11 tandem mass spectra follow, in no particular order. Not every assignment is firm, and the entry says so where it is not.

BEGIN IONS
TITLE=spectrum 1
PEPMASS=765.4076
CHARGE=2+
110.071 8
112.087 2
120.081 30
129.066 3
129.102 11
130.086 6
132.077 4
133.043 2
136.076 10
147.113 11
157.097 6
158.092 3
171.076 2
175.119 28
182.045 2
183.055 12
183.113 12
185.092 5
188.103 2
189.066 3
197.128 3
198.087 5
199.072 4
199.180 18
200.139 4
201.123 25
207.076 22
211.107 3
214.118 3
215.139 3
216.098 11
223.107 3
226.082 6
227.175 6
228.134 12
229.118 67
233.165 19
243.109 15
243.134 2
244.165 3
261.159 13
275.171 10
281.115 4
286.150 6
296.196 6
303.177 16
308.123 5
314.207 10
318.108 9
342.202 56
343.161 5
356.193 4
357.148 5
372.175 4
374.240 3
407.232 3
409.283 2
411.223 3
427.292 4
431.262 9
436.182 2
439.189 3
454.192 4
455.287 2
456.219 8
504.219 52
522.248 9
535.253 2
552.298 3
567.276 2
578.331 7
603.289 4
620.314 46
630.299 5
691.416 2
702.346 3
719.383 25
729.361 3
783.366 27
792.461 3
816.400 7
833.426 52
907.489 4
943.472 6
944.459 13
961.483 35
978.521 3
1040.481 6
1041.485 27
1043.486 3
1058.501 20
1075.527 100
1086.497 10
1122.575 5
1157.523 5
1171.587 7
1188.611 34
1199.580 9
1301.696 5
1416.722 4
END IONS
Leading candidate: IDIINQNVVW(+31.99)QR
How sure: probable, 90%
Next best: -
Intensity explained: 61%
Matched peaks:
112.087 immonium R-NH3
158.092 y1-NH3+
175.119 y1+
199.180 int(II-CO)
200.139 int(IN-CO)
201.123 a2+
211.107 b2-H2O+
214.118 int(NV)
227.175 int(II)
228.134 int(IN)
229.118 b2+
243.109 int(NQ)
286.150 y2-NH3+
303.177 y2+
314.207 a3+
342.202 b3+
356.193 int(INQ)
427.292 a4+
455.287 b4+
456.219 int(NQNV)
504.219 y3-NH3+
552.298 b5-NH3+
603.289 y4-NH3+
620.314 y4+
719.383 y5+
816.400 y6-NH3+
833.426 y6+
944.459 y7-NH3+
961.483 y7+
1058.501 y8-NH3+
1075.527 y8+
1171.587 y9-NH3+
1188.611 y9+
1301.696 y10+
1416.722 y11+

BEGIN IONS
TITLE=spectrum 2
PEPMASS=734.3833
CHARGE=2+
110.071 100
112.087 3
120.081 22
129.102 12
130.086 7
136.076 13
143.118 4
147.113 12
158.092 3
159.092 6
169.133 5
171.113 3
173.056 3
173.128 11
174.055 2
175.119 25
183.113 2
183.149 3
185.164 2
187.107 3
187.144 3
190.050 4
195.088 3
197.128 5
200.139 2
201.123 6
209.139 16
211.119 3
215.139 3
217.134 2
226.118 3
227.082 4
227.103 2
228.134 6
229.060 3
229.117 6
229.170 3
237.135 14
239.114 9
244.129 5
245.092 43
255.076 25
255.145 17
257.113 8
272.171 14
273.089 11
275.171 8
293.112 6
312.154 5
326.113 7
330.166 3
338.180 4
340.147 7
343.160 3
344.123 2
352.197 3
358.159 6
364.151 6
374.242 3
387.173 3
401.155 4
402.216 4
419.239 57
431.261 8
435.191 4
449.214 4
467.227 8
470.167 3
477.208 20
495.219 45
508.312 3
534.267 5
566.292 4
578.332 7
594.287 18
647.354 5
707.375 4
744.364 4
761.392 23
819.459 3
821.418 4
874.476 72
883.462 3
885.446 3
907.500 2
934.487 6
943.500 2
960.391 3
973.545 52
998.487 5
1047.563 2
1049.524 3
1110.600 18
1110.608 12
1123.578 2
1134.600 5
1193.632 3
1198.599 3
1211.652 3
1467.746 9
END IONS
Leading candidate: (+27.99)-DLTHVINLDFPR
How sure: probable, 85%
Next best: -
Intensity explained: 65%
Matched peaks:
110.071 immonium H
112.087 immonium R-NH3
120.081 immonium F
158.092 y1-NH3+
175.119 y1+
187.144 int(LT-CO)
197.128 int(LT-H2O)
200.139 int(IN-CO)
209.139 int(HV-CO)
211.119 int(TH-CO)
215.139 int(LT)
228.134 int(IN)
229.117 a2+
237.135 int(HV)
239.114 int(TH)
255.145 y2-NH3+
257.113 b2+
272.171 y2+
330.166 a3+
338.180 int(THV)
340.147 b3-H2O+
343.160 int(NLD)
352.197 int(LTH)
358.159 b3+
402.216 y3-NH3+
419.239 y3+
467.227 a4+
477.208 b4-H2O+
495.219 b4+
534.267 y4+
566.292 a5+
594.287 b5+
647.354 y5+
707.375 b6+
744.364 y6-NH3+
761.392 y6+
821.418 b7+
874.476 y7+
973.545 y8+
1049.524 b9+
1110.608 y9+
1193.632 y10-H2O+
1211.652 y10+

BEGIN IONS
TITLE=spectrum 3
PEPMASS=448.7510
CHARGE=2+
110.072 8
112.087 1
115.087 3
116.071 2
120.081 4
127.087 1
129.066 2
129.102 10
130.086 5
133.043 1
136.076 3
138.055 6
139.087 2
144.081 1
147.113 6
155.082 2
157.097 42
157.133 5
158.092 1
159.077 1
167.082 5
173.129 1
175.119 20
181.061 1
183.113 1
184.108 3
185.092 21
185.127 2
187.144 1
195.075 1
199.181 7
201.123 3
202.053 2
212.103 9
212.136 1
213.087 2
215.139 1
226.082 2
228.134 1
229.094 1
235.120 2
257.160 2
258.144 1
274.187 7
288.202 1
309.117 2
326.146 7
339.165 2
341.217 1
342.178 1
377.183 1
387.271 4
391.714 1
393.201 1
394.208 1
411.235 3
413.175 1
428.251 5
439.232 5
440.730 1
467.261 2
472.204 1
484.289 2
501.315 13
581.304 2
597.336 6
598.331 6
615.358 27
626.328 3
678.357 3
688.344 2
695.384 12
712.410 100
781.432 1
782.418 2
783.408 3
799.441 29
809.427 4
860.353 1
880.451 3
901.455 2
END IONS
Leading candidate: PSPNNIVR
How sure: secure, 99%
Next best: -
Intensity explained: 70%
Matched peaks:
112.087 immonium R-NH3
157.097 a2+
158.092 y1-NH3+
167.082 b2-H2O+
175.119 y1+
184.108 int(PN-CO)
185.092 b2+
212.103 int(PN)
228.134 int(NI)
229.094 int(NN)
257.160 y2-NH3+
274.187 y2+
326.146 int(PNN)
342.178 int(NNI)
387.271 y3+
391.714 y7-NH3++
413.175 int(SPNN)
439.232 int(PNNI)
484.289 y4-NH3+
501.315 y4+
598.331 y5-NH3+
615.358 y5+
695.384 y6-NH3+
712.410 y6+
781.432 y7-H2O+
782.418 y7-NH3+
799.441 y7+

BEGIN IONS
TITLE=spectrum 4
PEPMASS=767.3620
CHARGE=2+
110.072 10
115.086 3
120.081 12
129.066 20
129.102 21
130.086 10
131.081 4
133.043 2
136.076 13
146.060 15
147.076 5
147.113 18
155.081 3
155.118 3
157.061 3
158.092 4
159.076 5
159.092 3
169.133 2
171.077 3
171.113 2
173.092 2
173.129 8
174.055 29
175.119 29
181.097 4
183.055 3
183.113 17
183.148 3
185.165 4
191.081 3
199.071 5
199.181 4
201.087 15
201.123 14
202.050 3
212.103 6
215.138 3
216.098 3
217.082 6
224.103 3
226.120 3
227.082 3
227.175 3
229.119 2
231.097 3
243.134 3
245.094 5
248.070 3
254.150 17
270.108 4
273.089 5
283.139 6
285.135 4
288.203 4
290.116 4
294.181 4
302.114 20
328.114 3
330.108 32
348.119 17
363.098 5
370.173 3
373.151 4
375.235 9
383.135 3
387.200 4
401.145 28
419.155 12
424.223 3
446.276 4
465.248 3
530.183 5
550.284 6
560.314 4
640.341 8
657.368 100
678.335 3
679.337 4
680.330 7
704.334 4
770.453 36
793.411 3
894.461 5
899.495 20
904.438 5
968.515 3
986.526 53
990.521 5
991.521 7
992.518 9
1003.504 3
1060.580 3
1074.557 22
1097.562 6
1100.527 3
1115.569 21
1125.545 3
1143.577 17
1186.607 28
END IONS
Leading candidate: EW(+31.99)AESELPNASIR
How sure: probable, 90%
Next best: -
Intensity explained: 56%
Matched peaks:
131.081 int(AS-CO)
158.092 y1-NH3+
159.076 int(AS)
159.092 immonium W
173.092 int(AE-CO)
173.129 int(SI-CO)
175.119 y1+
183.113 int(SI-H2O)
199.071 int(ES-H2O)
201.087 int(AE)
201.123 int(SI)
212.103 int(PN)
215.138 int(EL-CO)
217.082 int(ES)
243.134 int(EL)
283.139 int(PNA)
288.203 y2+
290.116 int(W(+31.99)A)
330.108 b2-H2O+
348.119 b2+
370.173 int(PNAS)
375.235 y3+
401.145 b3-H2O+
419.155 b3+
446.276 y4+
530.183 b4-H2O+
560.314 y5+
640.341 y6-NH3+
657.368 y6+
770.453 y7+
899.495 y8+
968.515 y9-H2O+
986.526 y9+
1097.562 y10-H2O+
1115.569 y10+
1186.607 y11+

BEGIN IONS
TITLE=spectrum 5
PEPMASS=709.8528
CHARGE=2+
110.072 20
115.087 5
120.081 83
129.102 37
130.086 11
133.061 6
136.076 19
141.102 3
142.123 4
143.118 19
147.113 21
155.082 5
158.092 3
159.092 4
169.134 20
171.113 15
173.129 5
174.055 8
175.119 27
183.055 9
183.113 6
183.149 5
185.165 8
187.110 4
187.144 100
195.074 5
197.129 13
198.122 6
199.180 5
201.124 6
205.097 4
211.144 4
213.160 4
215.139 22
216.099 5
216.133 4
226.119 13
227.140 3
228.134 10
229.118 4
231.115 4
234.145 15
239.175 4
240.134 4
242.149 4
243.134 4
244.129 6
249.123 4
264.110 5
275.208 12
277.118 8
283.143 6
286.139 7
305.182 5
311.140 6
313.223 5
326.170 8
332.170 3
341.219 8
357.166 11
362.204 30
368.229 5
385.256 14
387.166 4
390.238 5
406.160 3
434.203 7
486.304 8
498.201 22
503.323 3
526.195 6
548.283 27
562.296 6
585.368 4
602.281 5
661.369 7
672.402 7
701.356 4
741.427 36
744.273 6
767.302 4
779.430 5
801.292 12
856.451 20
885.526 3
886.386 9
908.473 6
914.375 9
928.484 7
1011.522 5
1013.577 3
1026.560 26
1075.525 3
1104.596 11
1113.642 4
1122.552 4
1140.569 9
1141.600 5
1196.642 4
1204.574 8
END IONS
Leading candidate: TIEM(+15.99)D(-18.01)GLLWGASK
How sure: favoured, 80%
Next best: -
Matched peaks:
129.102 y1-H2O+
130.086 y1-NH3+
147.113 y1+
159.092 immonium W
187.144 a2+
197.129 b2-H2O+
215.139 b2+
216.099 int(GAS)
216.133 y2-H2O+
234.145 y2+
305.182 y3+
326.170 b3-H2O+
362.204 y4+
548.283 y5+
661.369 y6+
928.484 y9+
1011.522 y10-CH4SO+
1075.525 y10+
1140.569 y11-CH4SO+
1204.574 y11+

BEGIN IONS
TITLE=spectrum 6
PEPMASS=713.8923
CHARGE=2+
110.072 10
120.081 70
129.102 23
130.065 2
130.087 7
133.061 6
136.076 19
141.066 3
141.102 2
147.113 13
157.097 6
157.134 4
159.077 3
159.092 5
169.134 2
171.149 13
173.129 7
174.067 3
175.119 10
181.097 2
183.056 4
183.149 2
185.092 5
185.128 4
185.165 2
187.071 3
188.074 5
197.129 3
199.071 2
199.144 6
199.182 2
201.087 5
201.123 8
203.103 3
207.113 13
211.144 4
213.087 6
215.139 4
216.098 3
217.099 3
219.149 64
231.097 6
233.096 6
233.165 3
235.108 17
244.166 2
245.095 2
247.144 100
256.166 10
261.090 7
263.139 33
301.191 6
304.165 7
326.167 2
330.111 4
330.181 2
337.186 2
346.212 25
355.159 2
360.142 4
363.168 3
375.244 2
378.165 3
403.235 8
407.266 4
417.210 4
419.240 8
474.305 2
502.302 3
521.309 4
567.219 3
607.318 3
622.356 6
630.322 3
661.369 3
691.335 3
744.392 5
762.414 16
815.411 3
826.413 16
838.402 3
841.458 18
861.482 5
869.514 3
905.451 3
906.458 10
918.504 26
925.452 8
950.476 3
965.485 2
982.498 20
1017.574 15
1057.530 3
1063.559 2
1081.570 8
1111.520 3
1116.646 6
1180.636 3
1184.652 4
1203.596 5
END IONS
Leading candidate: VFVVGVGM(+15.99)TNFIK
How sure: secure, 99%
Next best: -
Intensity explained: 57%
Matched peaks:
120.081 immonium F
129.102 y1-H2O+
130.087 y1-NH3+
147.113 y1+
157.097 int(VG)
171.149 int(VV-CO)
199.144 int(VV)
216.098 int(TN)
219.149 a2+
247.144 b2+
256.166 int(VVG)
346.212 b3+
363.168 int(TNF)
403.235 int(FVVG)
407.266 y3+
474.305 a5+
502.302 b5+
521.309 y4+
622.356 y5+
762.414 y7-CH4SO+
826.413 y7+
861.482 y8-CH4SO+
918.504 y9-CH4SO+
965.485 y9-NH3+
982.498 y9+
1017.574 y10-CH4SO+
1063.559 y10-H2O+
1081.570 y10+
1116.646 y11-CH4SO+
1180.636 y11+

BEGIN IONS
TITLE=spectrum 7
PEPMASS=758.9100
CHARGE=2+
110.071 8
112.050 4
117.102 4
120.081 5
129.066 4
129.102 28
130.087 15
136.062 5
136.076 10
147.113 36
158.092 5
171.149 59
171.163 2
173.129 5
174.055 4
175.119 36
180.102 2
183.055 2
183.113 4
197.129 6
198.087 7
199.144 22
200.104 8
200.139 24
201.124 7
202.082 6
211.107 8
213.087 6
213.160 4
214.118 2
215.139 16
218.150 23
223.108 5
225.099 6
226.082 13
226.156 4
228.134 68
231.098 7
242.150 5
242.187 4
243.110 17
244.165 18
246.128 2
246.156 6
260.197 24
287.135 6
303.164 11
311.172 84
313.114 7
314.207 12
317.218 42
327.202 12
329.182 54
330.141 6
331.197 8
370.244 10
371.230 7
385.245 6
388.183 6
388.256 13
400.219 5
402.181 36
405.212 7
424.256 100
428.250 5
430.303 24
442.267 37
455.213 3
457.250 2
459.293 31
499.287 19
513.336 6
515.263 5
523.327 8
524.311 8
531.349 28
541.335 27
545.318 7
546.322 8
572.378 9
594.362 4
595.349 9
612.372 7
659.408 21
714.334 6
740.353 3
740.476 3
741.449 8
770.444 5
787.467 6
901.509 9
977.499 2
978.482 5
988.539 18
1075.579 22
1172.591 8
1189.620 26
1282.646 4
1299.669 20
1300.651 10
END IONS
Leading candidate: VVQNSSNQSLAQLK at M+1
How sure: secure, 99%
Next best: -
Intensity explained: 42%
Matched peaks:
129.102 y1-H2O+
130.087 y1-NH3+
147.113 y1+
171.149 a2+
199.144 b2+
242.187 y2-H2O+
260.197 y2+
311.172 int(QSL-H2O)
327.202 b3+
329.182 int(QSL)
330.141 int(QNS)
370.244 y3-H2O+
371.230 y3-NH3+
388.256 y3+
400.219 int(QSLA)
442.267 y4-NH3+
459.293 y4+
572.378 y5+
659.408 y6+
770.444 y7-NH3+
787.467 y7+
901.509 y8+
988.539 y9+
1075.579 y10+
1172.591 y11-NH3+
1189.620 y11+
1299.669 y12-H2O+
1300.651 y12-NH3+

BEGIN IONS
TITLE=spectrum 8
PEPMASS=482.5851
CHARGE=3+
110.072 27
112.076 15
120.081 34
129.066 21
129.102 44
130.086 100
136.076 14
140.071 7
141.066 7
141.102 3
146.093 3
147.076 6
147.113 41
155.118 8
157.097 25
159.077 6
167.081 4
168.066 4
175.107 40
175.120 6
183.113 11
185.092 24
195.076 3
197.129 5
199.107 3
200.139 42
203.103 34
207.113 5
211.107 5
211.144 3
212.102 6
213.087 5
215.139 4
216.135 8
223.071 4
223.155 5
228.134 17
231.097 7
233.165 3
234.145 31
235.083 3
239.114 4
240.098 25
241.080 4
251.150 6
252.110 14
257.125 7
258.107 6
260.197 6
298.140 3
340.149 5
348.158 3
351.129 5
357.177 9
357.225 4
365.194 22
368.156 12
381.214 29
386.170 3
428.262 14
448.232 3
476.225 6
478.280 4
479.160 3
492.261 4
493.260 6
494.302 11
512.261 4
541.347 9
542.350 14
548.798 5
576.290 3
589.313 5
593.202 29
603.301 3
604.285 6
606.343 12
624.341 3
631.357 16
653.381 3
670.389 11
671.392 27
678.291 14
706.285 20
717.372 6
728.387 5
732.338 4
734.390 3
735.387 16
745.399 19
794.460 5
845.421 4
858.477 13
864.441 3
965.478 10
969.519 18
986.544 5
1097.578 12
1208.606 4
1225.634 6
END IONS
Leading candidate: TTEQQINHIFSK
How sure: secure, 99%
Next best: -
Intensity explained: 59%
Matched peaks:
110.072 immonium H
120.081 immonium F
129.102 y1-H2O+
130.086 y1-NH3+
147.113 y1+
175.107 a2+
185.092 b2-H2O+
200.139 int(IN-CO)
203.103 b2+
213.087 int(TE-H2O)
216.135 y2-H2O+
223.155 int(HI-CO)
228.134 int(IN)
231.097 int(TE)
234.145 y2+
240.098 int(EQ-H2O)
251.150 int(HI)
252.110 int(NH)
257.125 int(QQ)
258.107 int(EQ)
365.194 int(INH)
368.156 int(EQQ-H2O)
381.214 y3+
386.170 int(EQQ)
478.280 int(INHI)
494.302 y4+
512.261 int(NHIF)
548.798 y9-H2O++
631.357 y5+
745.399 y6+
858.477 y7+
969.519 y8-NH3+
986.544 y8+
1097.578 y9-NH3+
1225.634 y10-H2O+

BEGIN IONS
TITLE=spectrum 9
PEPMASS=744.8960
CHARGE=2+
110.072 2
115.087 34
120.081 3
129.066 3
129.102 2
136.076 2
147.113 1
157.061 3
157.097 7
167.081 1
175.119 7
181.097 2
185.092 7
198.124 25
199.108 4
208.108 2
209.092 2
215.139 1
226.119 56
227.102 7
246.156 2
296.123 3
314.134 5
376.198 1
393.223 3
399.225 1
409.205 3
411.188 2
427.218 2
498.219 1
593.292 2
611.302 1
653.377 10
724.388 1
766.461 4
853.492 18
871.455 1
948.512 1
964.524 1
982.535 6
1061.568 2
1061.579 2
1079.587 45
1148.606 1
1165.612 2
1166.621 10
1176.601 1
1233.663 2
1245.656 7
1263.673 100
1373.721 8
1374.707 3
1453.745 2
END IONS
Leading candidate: PQPSPESILFFAR
How sure: secure, 99%
Next best: -
Intensity explained: 84%
Matched peaks:
120.081 immonium F
157.097 int(PS-CO)
167.081 int(PS-H2O)
175.119 y1+
185.092 int(PS)
198.124 a2+
199.108 int(PE-CO)
208.108 b2-H2O+
209.092 b2-NH3+
226.119 b2+
227.102 int(PE)
246.156 y2+
296.123 int(SPE-H2O)
314.134 int(SPE)
376.198 y3-NH3+
393.223 y3+
411.188 int(PSPE)
427.218 int(PESI)
498.219 int(PSPES)
611.302 int(PSPESI)
653.377 y5+
766.461 y6+
853.492 y7+
964.524 y8-H2O+
982.535 y8+
1061.579 y9-H2O+
1079.587 y9+
1148.606 y10-H2O+
1166.621 y10+
1245.656 y11-H2O+
1263.673 y11+
1373.721 y12-H2O+
1374.707 y12-NH3+

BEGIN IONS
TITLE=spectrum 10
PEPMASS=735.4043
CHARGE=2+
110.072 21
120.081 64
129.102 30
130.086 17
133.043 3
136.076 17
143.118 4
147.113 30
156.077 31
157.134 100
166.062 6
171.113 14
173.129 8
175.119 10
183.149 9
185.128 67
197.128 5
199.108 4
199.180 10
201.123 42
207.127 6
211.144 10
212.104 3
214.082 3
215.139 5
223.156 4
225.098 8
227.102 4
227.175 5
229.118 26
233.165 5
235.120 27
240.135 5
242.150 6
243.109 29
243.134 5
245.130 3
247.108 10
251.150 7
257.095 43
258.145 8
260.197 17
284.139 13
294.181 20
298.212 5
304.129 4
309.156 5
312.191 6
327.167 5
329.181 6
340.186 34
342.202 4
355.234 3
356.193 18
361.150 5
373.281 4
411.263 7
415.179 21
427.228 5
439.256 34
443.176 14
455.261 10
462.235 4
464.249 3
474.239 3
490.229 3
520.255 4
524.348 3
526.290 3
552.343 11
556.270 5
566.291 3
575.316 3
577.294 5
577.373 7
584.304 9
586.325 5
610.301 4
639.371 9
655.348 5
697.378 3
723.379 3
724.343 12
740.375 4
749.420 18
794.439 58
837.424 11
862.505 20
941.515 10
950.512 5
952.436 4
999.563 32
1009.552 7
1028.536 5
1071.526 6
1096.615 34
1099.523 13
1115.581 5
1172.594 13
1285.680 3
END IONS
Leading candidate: AILGSSFPLEVISH
How sure: secure, 99%
Next best: -
Intensity explained: 43%
Matched peaks:
110.072 immonium H
120.081 immonium F
156.077 y1+
157.134 a2+
185.128 b2+
225.098 y2-H2O+
240.135 int(LGS-H2O)
243.109 y2+
258.145 int(LGS)
298.212 b3+
340.186 int(PLE)
342.202 int(LEV)
355.234 b4+
356.193 y3+
439.256 int(PLEV)
455.261 y4+
552.343 int(PLEVI)
566.291 y5-H2O+
584.304 y5+
639.371 int(PLEVIS)
794.439 y7+
941.515 y8+
1028.536 y9+
1115.581 y10+
1172.594 y11+
1285.680 y12+

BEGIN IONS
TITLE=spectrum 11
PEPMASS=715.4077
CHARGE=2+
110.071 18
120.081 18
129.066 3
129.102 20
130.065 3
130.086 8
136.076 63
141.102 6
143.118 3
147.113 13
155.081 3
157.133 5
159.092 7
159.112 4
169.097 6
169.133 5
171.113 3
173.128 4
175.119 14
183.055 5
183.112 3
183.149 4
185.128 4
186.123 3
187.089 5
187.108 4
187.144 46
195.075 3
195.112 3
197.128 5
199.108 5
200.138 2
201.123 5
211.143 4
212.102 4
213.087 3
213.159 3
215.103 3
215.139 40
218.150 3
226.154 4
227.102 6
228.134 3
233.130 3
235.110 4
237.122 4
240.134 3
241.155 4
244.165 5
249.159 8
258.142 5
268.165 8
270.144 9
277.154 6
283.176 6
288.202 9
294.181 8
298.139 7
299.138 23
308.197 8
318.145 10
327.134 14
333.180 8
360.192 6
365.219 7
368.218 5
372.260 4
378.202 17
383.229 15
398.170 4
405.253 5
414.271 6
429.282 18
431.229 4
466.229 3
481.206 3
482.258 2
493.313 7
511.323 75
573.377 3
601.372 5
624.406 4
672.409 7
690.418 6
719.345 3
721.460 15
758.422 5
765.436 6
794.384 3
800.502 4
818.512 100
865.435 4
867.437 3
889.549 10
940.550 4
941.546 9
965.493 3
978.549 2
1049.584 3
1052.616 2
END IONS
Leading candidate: TLYYAPPLPPVAK
How sure: secure, 99%
Next best: -
Intensity explained: 62%
Matched peaks:
129.102 y1-H2O+
130.086 y1-NH3+
136.076 immonium Y
141.102 int(AP-CO)
143.118 int(VA-CO)
147.113 y1+
169.097 int(AP)
171.113 int(VA)
183.149 int(PL-CO)
187.144 a2+
195.112 int(PP)
197.128 b2-H2O+
200.138 y2-H2O+
201.123 y2-NH3+
211.143 int(PL)
215.139 b2+
218.150 y2+
249.159 int(LY-CO)
268.165 int(PVA)
277.154 int(LY)
294.181 int(PPV)
299.138 int(YY-CO)
308.197 int(PPL)
327.134 int(YY)
360.192 b3-H2O+
365.219 int(PPVA)
378.202 b3+
398.170 int(YYA)
414.271 y4+
511.323 y5+
601.372 int(PPLPPV)
624.406 y6+
721.460 y7+
818.512 y8+
889.549 y9+
1052.616 y10+

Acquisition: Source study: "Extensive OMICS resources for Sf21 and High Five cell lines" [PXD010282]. Species listed for the study: Spodoptera frugiperda and Trichoplusia ni. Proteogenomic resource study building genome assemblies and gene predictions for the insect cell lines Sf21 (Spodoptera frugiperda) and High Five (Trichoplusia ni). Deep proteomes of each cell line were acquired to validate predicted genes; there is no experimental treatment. Proteolysis was carried out with trypsin. Note that fragments of known charge are reported as if singly charged.